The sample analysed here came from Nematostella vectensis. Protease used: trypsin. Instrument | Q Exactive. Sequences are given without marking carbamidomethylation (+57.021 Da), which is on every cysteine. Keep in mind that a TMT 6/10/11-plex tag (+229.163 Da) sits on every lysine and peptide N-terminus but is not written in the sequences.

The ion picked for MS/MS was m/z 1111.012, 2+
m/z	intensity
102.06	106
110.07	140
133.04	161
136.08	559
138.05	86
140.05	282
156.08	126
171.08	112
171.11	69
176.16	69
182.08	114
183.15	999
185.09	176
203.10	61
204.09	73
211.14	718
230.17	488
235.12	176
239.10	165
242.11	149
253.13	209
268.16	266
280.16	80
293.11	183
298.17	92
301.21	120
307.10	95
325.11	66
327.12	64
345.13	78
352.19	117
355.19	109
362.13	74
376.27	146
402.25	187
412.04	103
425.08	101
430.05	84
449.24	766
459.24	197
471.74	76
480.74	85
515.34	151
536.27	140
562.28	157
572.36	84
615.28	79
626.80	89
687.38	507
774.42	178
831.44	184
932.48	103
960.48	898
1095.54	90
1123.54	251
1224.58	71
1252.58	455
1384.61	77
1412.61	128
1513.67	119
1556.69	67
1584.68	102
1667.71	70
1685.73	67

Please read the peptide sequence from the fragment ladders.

With a charge of 2+, the precursor at m/z 1111.012 amounts to 2220.009 Da as a neutral molecule.

y ladder, starting at 19.018 for water plus a proton, read from the C-terminus:
y1 182.08: +163.06 = Y
y2 239.10: +57.02 = G
y3 352.19: +113.09 = L/I
y4 449.24: +97.05 = P
y5 536.27: +87.03 = S
From the last y ion up to MH+: 1684.75 = a stretch that the mass alone does not identify

The b ions, taken from the N-terminus, build up from a proton (1.007):
b1 301.21: +300.20 = A with the terminal +229.16
b2 402.25: +101.04 = T
b3 515.34: +113.09 = L/I
b4 572.36: +57.02 = G
b5 687.38: +115.02 = D
b6 774.42: +87.04 = S
b7 831.44: +57.02 = G
b8 960.48: +129.04 = E
b9 1123.54: +163.06 = Y
b10 1252.58: +129.04 = E
b11 1412.61: +160.03 = C(+57.02)
b12 1513.67: +101.06 = T

Across the two ladders, b 1513.67 to the complement of y 536.27: 172.08 = a gap that could be A + T

Sequence with mass gaps: ATLGDSGEYECT<172.08>SPLGY. Each L may be isoleucine.

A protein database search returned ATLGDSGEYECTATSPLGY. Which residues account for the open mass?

172.08 Da is AT, whose residues add up to 172.085.
The peptide's calculated mass is 2220.010 Da.

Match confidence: 99%
Identified fragments:
182.08	y1
239.10	y2
352.19	y3
449.24	y4
536.27	y5
301.21	b1
402.25	b2
515.34	b3
572.36	b4
687.38	b5
774.42	b6
831.44	b7
960.48	b8
1123.54	b9
1252.58	b10
1412.61	b11
1513.67	b12
1685.73	b14
932.48	a8
1095.54	a9
1224.58	a10
171.11	int. LG
183.15	int. PL-CO
185.09	int. SP
211.14	int. PL
268.16	int. PLG
280.16	int. SPL-H2O
293.11	int. EY
298.17	int. SPL
355.19	int. SPLG
102.06	imm(E)
133.04	imm(C(cam))
136.08	imm(Y)
230.17	cleaved tag